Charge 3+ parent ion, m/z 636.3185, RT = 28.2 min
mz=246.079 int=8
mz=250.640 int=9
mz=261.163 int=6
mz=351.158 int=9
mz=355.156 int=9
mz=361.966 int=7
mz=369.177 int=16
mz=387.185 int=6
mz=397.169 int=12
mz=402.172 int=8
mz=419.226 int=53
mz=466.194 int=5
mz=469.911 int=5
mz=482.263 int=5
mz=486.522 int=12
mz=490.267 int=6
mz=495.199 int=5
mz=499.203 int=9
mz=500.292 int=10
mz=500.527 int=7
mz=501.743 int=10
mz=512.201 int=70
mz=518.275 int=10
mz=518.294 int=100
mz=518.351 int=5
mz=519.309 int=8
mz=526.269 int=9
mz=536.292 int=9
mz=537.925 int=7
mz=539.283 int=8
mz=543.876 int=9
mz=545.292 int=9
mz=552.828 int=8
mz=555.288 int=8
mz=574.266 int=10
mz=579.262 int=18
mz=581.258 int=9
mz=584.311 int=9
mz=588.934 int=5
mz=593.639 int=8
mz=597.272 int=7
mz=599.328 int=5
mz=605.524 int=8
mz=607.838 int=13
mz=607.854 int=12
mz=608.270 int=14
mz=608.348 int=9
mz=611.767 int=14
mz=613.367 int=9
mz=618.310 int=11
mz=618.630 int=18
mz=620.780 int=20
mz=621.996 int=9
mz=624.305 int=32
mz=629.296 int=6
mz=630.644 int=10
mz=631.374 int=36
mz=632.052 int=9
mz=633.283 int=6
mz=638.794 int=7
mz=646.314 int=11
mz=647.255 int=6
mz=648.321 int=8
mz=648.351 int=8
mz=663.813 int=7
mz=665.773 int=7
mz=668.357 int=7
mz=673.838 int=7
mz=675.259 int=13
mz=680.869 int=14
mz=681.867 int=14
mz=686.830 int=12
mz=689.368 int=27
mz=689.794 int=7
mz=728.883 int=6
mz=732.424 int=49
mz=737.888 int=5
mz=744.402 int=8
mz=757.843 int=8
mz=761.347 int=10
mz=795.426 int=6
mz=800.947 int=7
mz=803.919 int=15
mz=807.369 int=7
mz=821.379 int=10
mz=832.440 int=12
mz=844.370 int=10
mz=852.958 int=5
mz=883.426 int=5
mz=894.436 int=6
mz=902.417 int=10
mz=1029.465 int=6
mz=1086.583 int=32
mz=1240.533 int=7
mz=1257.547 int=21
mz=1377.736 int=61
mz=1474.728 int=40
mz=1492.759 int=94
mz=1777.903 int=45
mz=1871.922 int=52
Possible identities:
1. EN[Deamidated]GLDYKPEQTIVGTGGK, likely, 70%
Assigned peaks: 250.640 -> y(6)-H2O++; 397.169 -> b(4)-H2O; 419.226 -> y(5); 500.292 -> y(6)-H2O; 512.201 -> b(5)-H2O; 518.294 -> y(6); 579.262 -> b(10)-H2O++; 599.328 -> y(12)-NH3++; 607.838 -> y(12)++; 613.367 -> y(7)-H2O; 630.644 -> precursor-NH3+++; 631.374 -> y(7); 638.794 -> b(11)++; 668.357 -> int. PEQTIV; 675.259 -> b(6)-H2O; 680.869 -> y(13)-NH3++; 686.830 -> b(12)-NH3++; 689.368 -> y(13)++; 732.424 -> y(8); 737.888 -> y(14)-H2O++; 821.379 -> b(7); 1029.465 -> b(9)-H2O; 1086.583 -> y(11); 1377.736 -> y(13); 1474.728 -> y(14)-H2O; 1492.759 -> y(14); 1777.903 -> y(17)

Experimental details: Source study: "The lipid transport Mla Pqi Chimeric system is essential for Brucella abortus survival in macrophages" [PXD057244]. Source species: Brucella abortus. Conditions of this sample: material: cell lysate; extract: Strep-tag affinity pull-down of MpcA (MagStrep XT beads). The peptides come from proteins digested with trypsin. Acquisition instrument: timsTOF Pro.